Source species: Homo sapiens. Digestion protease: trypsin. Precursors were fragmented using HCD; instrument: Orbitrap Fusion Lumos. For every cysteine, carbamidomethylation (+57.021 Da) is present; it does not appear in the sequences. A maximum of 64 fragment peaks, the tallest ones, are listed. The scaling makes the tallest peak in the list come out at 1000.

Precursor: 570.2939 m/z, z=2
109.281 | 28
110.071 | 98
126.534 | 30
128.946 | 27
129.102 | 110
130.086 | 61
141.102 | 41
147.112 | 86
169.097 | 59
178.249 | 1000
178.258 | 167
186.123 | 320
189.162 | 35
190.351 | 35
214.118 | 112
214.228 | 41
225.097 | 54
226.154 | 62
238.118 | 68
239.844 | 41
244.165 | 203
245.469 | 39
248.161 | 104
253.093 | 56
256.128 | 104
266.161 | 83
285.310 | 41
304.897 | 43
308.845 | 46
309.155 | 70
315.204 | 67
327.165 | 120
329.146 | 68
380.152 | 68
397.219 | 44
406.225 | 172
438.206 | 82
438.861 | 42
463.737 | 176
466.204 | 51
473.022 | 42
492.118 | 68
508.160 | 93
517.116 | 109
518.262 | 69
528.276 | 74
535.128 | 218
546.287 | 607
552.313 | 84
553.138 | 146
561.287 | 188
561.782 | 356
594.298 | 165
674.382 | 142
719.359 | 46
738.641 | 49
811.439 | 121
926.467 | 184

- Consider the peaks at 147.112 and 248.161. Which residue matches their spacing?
  The separation is 101.049, consistent with threonine (T) at residue mass 101.048.

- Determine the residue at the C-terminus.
  K, that is, lysine.

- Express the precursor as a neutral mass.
  Multiplying (m/z − 1.00728) by 2 gives a neutral mass of 1138.573 Da.

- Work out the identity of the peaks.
  - y(1) +K, 147.112
- y(2) +T, 248.161
- y(5) +PSN, 546.287
- y(6) +K, 674.382
- y(7) +H, 811.439
- y(7) 2+, 406.225
- y(8) +D, 926.467
- y(8) 2+, 463.737
- b(2) +NV, 214.118
- b(3) +D, 329.146
- b(4) +H, 466.204
- b(5) +K, 594.298
- y(1)-H2O, 129.102
- y(1)-NH3, 130.086
- y(5)-H2O, 528.276
- y(7)-H2O 2+, 397.219
- b(8)-NH3 2+, 438.206
- a(2), 186.123
- prec-H2O 2+, 561.287
- prec-NH3 2+, 561.782
- internal DH-CO, 225.097
- internal KP, 226.154
- internal DH, 253.093
- internal HK, 266.161
- Imm-H, 110.071

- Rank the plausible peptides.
  NVDHKPSNTK, 99%

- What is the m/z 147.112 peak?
  m/z 147.112: y(1), the last residue (K), charge 1+.